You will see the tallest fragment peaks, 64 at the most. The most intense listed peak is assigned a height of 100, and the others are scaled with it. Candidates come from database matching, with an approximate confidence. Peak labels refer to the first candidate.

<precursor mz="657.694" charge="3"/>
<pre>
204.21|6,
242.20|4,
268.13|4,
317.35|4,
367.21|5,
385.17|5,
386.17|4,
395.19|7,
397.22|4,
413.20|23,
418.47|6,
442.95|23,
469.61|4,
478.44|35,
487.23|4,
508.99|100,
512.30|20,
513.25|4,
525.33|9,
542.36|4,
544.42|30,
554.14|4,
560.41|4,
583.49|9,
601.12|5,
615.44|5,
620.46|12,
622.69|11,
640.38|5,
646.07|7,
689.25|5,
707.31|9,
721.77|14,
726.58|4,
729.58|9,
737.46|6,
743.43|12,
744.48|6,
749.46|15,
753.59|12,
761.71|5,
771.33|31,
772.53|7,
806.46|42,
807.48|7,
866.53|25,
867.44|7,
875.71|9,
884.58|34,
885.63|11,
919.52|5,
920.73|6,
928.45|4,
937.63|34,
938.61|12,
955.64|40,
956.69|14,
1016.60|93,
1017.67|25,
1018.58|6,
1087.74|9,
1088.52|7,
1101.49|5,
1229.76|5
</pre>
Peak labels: 204.21 = y2+, 317.35 = y3+, 413.20 = b4-H2O+, 418.47 = y4+, 442.95 = b8++, 478.44 = b9++, 508.99 = y10++, 512.30 = b5-H2O+, 513.25 = b5-H2O+ iso1, 544.42 = y11++, 583.49 = b11++, 601.12 = y12++, 620.46 = y6+, 640.38 = b6-H2O+, 721.77 = y14++, 743.43 = a7+, 749.46 = y7+, 771.33 = y15++, 806.46 = y8+, 807.48 = y8+ iso1, 866.53 = b8-H2O+, 867.44 = b8-H2O+ iso1, 875.71 = b17-H2O++, 884.58 = b8+ or b17++, 919.52 = y9+, 937.63 = b9-H2O+, 938.61 = b9-H2O+ iso1, 955.64 = b9+, 956.69 = b9+ iso1, 1016.60 = y10+, 1017.67 = y10+ iso1, 1087.74 = y11+
Top candidate: ETTVVQLLAPLGEDSTIGK
How sure: firm, 99%
Mods: none
Formula: C86H147N21O31
Intensity explained: 79%
Backbone bonds with an ion: 12 of 18
Protein match: Methylmalonyl-CoA epimerase (H641_01898, U1FEA6)
Residues: 61-79
Taxon: Cutibacterium granulosum
Order taken from the database: E1-V4, Q6-L7, D14-S15, G18-K19

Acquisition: The sample material stems from Cutibacterium granulosum DSM 20700. Protease for the digest: trypsin. The measurements used Orbitrap Fusion Lumos as the mass spectrometer and CID for fragmentation. Fragments were measured at unit resolution, so match them within 0.5 m/z.